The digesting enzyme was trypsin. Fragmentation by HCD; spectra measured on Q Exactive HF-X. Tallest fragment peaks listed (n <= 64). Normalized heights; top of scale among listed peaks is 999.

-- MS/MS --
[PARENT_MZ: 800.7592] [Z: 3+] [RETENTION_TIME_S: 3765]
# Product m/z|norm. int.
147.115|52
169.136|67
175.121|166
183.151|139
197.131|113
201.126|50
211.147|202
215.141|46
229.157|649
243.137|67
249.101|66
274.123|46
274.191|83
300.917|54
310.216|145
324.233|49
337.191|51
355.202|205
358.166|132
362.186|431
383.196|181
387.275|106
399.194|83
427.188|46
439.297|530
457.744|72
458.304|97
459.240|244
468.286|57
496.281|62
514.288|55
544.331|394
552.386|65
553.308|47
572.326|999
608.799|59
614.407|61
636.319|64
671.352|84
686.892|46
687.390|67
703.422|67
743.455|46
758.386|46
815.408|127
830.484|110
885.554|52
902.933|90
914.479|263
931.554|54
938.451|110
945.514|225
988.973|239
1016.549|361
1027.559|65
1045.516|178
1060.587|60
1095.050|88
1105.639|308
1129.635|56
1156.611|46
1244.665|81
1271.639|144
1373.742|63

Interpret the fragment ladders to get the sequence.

For the precursor at m/z 800.7592 in charge state 3+, the neutral mass is 2399.256 Da.

y ions read from the C-terminal end; the starting point is water plus a proton (19.018):
y1 175.121: +156.103 = R
y2 274.191: +99.070 = V
y3 387.275: +113.084 = L/I
y5 614.407: +227.132 = tentatively A + R, or L/I + N, or Q + V, order unknown
y6 743.455: +129.048 = E
y7 830.484: +87.029 = S
y8 945.514: +115.030 = D
y9 1016.549: +71.035 = A
y10 1129.635: +113.086 = L/I
y11 1244.665: +115.030 = D
The last y ion falls 1155.60 short of MH+, which corresponds to an open gap

From the N-terminus, the b series, with one proton (1.007) as its origin:
b? 671.352: +670.345 = an open gap
b? 758.386: +87.034 = S
b? 815.408: +57.022 = G
b? 914.479: +99.071 = V
b? 1027.559: +113.080 = L/I
b? 1156.611: +129.052 = E
b? 1271.639: +115.028 = D

Result: (670.345 Da)SGVLEDLADSE(227.132 Da)LVR, incomplete where a mass is shown. L stands for leucine or isoleucine, which have the same mass.

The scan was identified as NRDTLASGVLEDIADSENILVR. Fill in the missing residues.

The gap of 670.345 is NRDTLA, calculated 670.340.
The gap of 227.132 is NI, calculated 227.127.
Its calculated mass is 2399.229 Da, and the precursor gives 2399.256.

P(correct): 99%
Peak identities: 175.12 [y1 +R], 274.19 [y2 +V], 387.28 [y3 +L], 614.41 [y5 +NI], 743.46 [y6 +E], 830.48 [y7 +S], 945.51 [y8 +D], 1016.55 [y9 +A], 1129.64 [y10 +I], 1244.67 [y11 +D], 671.35 [b6], 758.39 [b7 +S], 815.41 [b8 +G], 914.48 [b9 +V], 457.74 [b9 2+], 1027.56 [b10 +L], 514.29 [b10 2+], 1156.61 [b11 +E], 1271.64 [b12 +D], 636.32 [b12 2+], 358.17 [internal-LED]